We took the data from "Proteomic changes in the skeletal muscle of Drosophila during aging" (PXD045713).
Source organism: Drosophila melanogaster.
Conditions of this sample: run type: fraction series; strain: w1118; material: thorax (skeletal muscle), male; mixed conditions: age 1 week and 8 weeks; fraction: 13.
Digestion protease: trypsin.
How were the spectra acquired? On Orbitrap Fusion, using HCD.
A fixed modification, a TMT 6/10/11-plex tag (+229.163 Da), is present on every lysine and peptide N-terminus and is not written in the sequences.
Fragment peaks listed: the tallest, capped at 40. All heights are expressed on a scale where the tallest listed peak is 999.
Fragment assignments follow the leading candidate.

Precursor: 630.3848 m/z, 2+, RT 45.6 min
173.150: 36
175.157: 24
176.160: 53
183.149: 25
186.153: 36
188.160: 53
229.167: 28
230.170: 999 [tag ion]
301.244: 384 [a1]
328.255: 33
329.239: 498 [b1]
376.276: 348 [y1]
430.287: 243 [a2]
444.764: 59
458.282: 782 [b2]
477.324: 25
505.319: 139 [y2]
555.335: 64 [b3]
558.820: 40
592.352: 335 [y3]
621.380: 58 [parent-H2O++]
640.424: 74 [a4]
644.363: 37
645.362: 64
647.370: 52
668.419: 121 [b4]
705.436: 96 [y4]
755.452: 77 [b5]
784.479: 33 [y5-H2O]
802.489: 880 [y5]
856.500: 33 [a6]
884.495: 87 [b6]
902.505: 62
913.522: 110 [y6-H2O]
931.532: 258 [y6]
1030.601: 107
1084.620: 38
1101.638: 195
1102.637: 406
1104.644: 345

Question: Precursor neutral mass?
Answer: (m/z − 1.00728) × 2 = 1258.755 Da.

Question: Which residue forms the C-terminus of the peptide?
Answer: It is lysine (K).

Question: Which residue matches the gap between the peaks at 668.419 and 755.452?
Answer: Delta = 87.033; match: serine (S) (residue mass 87.032).

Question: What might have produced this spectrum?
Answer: VEPLSEK
Match probability: 0.99
Lower-ranked matches: none close

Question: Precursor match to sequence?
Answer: The calculated value is m/z 630.3842, and the resulting error is +1.0 ppm.

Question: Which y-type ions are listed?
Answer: y1, y2, y3, y4, y5 and y6.

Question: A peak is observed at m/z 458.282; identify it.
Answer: Assignment for m/z 458.282: b2, i.e. the first 2 residues (VE), charge 1+.

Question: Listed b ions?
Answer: b1, b2, b3, b4, b5 and b6.